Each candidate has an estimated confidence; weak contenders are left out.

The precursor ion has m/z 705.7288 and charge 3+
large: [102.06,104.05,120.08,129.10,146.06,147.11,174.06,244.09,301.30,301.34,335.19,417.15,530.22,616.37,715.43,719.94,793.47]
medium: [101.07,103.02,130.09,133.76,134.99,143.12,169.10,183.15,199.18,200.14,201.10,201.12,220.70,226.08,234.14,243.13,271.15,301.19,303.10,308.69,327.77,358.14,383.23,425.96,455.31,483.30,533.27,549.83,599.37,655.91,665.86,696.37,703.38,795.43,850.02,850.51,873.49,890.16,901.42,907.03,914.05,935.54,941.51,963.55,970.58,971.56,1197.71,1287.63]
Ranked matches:
1. (+42.01)-MENLFQLVRNIVPALTSK | 99%
Chemical formula: C95H159N25O27S
Calculated mass: 2114.1558 Da
Matched intensity: 65%
Cleavages seen: 14 of 17
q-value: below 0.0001
Protein match: ATP-dependent (S)-NAD(P)H-hydrate dehydratase (Naxd, Q9CZ42)
Order not fixed by the main ion series: R9-N10, P13-L15
Annotated peaks:
ion	m/z
immonium Q	101.07
immonium E	102.06
immonium M	104.05
immonium F	120.08
y1-H2O	129.10
y1-NH3	130.09
a1	146.06
y1	147.11
internal PA	169.10
b1	174.06
internal EN-H2O	226.08
y2	234.14
internal EN	244.09
b2	303.10
y6++	308.69
y3	335.19
internal PALT	383.23
b3	417.15
b4	530.22
y10++	549.83
y11++	599.37
y6	616.37
y12++	655.91
y7	715.43
y13++	719.94
y14++	793.47
y15++	850.02
b7-NH3	901.42
y16++	907.03
b16++	941.51
y17++	971.56
b10	1287.63

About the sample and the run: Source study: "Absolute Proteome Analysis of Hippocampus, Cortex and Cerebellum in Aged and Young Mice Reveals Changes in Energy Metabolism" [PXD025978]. The origin of the sample is Mus musculus. Experimental condition: strain: C57BL/10J; extract: SDS lysate, MED FASP LysC and trypsin digest. Digest: trypsin. Acquisition: HCD on Q Exactive HF.